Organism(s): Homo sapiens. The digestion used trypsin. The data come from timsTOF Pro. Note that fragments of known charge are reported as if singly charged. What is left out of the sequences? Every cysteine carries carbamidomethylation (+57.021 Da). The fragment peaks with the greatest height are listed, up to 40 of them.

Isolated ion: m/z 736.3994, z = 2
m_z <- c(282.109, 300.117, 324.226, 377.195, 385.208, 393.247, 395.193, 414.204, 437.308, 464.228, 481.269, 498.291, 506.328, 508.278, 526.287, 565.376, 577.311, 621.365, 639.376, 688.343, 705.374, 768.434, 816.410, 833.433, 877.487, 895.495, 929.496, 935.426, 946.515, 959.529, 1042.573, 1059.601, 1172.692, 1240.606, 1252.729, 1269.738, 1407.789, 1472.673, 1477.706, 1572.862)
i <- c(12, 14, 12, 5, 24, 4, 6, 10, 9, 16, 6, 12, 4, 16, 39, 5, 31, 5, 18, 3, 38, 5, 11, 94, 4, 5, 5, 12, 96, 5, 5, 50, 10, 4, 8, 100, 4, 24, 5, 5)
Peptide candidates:
* DSPLLLQQISAMR | 0.99
Modifications: none
Monoisotopic mass: 1470.7864 Da
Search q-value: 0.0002
Source protein: Dynactin subunit 1 (DCTN1, Q14203)
Position in protein: 1089-1101
Neutral mass: 1470.784 Da
Order taken from the database: D1-S2, A11-R13
Labelled peaks: 282.109 -> b3-18, 300.117 -> b3, 377.195 -> y3, 395.193 -> b4-18, 464.228 -> y4, 498.291 -> a5, 508.278 -> b5-18, 526.287 -> b5, 565.376 -> int. PLLLQ, 577.311 -> y5, 621.365 -> b6-18, 639.376 -> b6, 688.343 -> y6-17, 705.374 -> y6, 816.410 -> y7-17, 833.433 -> y7, 877.487 -> b8-18, 895.495 -> b8, 929.496 -> y8-17, 946.515 -> y8, 1042.573 -> y9-17, 1059.601 -> y9, 1172.692 -> y10, 1252.729 -> y11-17, 1269.738 -> y11